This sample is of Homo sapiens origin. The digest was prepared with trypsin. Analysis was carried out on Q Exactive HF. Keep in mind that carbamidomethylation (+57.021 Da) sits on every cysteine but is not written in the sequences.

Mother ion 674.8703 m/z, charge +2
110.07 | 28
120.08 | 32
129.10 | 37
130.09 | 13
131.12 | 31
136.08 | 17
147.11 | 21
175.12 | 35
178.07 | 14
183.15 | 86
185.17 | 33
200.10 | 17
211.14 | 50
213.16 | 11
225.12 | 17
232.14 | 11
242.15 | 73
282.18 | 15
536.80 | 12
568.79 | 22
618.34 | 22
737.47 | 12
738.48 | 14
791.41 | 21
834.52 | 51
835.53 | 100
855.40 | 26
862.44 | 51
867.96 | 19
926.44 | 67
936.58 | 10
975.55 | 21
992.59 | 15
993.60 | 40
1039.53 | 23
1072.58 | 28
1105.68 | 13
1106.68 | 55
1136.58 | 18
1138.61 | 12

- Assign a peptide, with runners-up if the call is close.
  LVPLASDM[Oxidation]IFAR
Est. probability: 0.99

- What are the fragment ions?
  imm F 120.08
y1 175.12
a2 185.17
b2 213.16
internal-PLA 282.18
y10-64^2+ 536.80
y10^2+ 568.79
y7-64 791.41
y7 855.40
y8-64 862.44
y8 926.44
y9 1039.53
y10-64 1072.58
y10 1136.58

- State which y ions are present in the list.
  y1, y7, y8, y9 and y10.

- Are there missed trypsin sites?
  No.

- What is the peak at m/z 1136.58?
  The peak at m/z 1136.58 is assigned to y10, which represents the last 10 residues (PLASDMIFAR), charge 1+.

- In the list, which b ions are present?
  b2.